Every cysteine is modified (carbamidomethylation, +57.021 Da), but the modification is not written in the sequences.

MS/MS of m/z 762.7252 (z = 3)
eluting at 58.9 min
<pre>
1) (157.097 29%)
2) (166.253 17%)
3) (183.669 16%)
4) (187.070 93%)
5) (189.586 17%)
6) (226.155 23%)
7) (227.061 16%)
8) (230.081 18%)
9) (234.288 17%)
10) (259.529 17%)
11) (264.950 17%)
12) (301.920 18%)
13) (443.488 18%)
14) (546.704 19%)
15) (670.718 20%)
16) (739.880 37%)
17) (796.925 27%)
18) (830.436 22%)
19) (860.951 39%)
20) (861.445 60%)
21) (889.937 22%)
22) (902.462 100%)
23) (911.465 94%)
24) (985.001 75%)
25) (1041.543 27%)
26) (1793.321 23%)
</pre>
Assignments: 739.880 b14++; 860.951 b16++; 911.465 b17++; 985.001 b18++; 1041.543 b19++; 187.070 y2-H2O; 902.462 b17-H2O++; 157.097 a2; 226.155 int. PK; 861.445 b16++ isotope
Best hit: SPPKQLADDVARAELETFIEG - fairly high, 90%
Theoretical neutral mass: 2285.1539 Da | Precursor mass error: -0.1 ppm | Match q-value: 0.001 | From protein: Inositol-3-phosphate synthase (ino1, A0R7G6) | Protein positions: 343-363 | Organism: Mycolicibacterium smegmatis

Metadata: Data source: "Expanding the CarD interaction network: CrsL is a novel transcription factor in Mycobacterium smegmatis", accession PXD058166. Organism: Mycolicibacterium smegmatis. Sample conditions: material: cells; genotype: ApeB-FLAG; treatment: anhydrotetracycline induction; dose: 10 ng/mL anhydrotetracycline; time: stationary phase (24 h); medium: Middlebrook 7H9 with 0.2% glycerol and 0.05% Tween 80; extract: anti-FLAG immunoprecipitation eluate. Digested with trypsin. MS2 spectra: HCD, acquired on Orbitrap Fusion Lumos.